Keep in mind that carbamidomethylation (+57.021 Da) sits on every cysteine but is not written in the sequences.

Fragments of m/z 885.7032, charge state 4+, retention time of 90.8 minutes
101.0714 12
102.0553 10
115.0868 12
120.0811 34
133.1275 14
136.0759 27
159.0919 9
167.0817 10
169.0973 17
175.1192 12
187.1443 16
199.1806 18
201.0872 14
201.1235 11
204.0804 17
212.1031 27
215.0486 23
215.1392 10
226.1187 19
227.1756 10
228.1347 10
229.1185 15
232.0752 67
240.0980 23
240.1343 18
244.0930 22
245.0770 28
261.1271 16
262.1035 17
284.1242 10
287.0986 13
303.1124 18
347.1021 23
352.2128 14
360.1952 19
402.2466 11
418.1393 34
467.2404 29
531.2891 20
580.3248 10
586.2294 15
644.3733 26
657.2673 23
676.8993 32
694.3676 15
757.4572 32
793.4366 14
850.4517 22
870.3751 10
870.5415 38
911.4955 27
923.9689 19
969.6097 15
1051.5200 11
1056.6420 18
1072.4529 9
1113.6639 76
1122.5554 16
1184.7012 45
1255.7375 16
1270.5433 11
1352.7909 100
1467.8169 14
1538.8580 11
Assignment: [Acetyl]-DVLFLKDCVGPEVEKACANPAAGSVILLENLR
ID confidence: 90%
Alternatives: none close
Modifications: acetylation on the N-terminus | Molecular formula: C155H255N41O49S2 | Precursor error: -9.2 ppm | Explained intensity: 40% | Cleavages seen: 12 of 31 | Protein match: Phosphoglycerate kinase 1 (PGK1, P00558) | Position in protein: 92-123 | Neutral mass: 3538.784 Da | Order not shown by the fragments: D1-N19, N30-L31
Fragment annotation: 175.1192 (y1) | 402.2466 (y3) | 531.2891 (y4) | 644.3733 (y5) | 757.4572 (y6) | 870.5415 (y7) | 969.6097 (y8) | 1056.6420 (y9) | 1113.6639 (y10) | 1184.7012 (y11) | 1255.7375 (y12) | 1352.7909 (y13) | 676.8993 (y13 2+) | 229.1185 (a2) | 240.1343 (internal-PAA) | 284.1242 (internal-GPE) | 303.1124 (internal-ACA) | 102.0553 (imm E) | 120.0811 (imm F)

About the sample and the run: The specimen is from Homo sapiens. Conditions of this sample: material: T lymphocyte nuclei; silac mix: resting vs IL-2 stimulated 5 min. Digestion enzyme: trypsin. Fragment ions were generated by HCD.